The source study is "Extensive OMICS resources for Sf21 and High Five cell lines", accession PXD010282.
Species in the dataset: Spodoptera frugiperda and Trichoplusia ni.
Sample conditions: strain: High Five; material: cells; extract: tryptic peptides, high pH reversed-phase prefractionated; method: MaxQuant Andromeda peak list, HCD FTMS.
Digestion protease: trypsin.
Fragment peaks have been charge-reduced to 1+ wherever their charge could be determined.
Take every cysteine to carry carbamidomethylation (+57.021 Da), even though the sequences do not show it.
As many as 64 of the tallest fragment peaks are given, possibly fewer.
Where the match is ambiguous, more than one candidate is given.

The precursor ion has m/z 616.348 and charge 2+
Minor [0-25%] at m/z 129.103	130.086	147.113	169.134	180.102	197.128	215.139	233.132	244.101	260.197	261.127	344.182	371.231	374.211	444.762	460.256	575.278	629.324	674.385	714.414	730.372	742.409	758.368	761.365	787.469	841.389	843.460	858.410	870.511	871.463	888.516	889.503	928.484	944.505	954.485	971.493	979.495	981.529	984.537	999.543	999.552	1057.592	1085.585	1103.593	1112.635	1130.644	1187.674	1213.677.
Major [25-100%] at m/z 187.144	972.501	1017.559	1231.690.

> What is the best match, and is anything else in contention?
1. TLETLREEIK [very high, 99%]

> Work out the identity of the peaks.
y1-H2O = 129.103, y1-NH3 = 130.086, y1 = 147.113, a2 = 187.144, b2-H2O = 197.128, b2 = 215.139, y2 = 260.197, b3 = 344.182, y3-H2O = 371.231, y7^2 = 444.762, y5 = 674.385, b6 = 714.414, y6 = 787.469, b7 = 843.460, y7-H2O = 870.511, y7 = 888.516, a8 = 944.505, b8-H2O = 954.485, b8 = 972.501, y8-H2O = 999.543, y8 = 1017.559, a9 = 1057.592, b9 = 1085.585, y9-H2O = 1112.635, y9 = 1130.644, precursor = 1231.690

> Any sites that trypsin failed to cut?
missed=1; after R6.

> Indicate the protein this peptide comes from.
S-adenosylmethionine synthase (LOC113500928, A0A7E5WAK9, Trichoplusia ni), residues 222 to 231.

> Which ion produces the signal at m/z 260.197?
Identity of m/z 260.197: y2 - the last 2 residues (IK), charge 1+.